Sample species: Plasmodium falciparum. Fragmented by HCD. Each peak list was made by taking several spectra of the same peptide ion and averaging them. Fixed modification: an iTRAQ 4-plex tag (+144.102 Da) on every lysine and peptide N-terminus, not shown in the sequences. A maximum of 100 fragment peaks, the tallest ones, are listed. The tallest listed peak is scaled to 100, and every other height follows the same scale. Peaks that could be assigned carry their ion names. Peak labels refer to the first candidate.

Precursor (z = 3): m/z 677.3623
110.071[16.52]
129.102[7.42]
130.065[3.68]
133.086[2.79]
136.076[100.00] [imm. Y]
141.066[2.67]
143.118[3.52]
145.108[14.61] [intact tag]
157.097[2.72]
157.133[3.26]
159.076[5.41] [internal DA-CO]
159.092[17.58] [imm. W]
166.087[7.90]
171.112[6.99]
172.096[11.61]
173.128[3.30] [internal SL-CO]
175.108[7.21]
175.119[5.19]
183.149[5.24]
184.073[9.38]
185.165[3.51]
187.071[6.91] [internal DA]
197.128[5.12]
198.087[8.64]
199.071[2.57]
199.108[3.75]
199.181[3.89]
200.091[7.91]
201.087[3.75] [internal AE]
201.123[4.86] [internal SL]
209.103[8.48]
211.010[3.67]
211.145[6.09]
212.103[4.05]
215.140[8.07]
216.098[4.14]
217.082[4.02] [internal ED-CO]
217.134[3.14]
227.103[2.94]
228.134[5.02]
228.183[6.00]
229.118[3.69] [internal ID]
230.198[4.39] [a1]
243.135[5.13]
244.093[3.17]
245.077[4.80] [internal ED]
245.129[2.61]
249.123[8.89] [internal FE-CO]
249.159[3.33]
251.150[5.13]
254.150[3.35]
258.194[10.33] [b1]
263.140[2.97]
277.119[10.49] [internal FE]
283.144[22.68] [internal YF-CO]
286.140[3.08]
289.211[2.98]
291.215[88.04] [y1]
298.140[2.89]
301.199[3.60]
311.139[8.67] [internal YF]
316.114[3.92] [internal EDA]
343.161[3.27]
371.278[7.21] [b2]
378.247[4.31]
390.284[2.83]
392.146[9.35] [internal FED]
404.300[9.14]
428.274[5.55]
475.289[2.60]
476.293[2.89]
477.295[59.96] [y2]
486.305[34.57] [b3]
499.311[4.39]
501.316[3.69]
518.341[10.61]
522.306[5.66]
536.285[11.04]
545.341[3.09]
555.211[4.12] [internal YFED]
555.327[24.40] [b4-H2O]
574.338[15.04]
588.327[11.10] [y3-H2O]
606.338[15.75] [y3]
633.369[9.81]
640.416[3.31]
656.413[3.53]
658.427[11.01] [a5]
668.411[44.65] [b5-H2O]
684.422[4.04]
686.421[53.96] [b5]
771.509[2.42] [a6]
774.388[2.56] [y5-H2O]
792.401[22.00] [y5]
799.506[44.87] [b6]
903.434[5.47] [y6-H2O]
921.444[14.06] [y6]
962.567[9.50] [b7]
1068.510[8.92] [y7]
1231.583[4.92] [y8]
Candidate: LIDSLIYFEDAEWK (prob. 99%)
Mods: only the fixed ones
Chemical formula: C91[13C]6H144N18[15N]2O27
Bonds covered: 11 of 13
Residues whose order the peaks leave open: S4-L5, D10-A11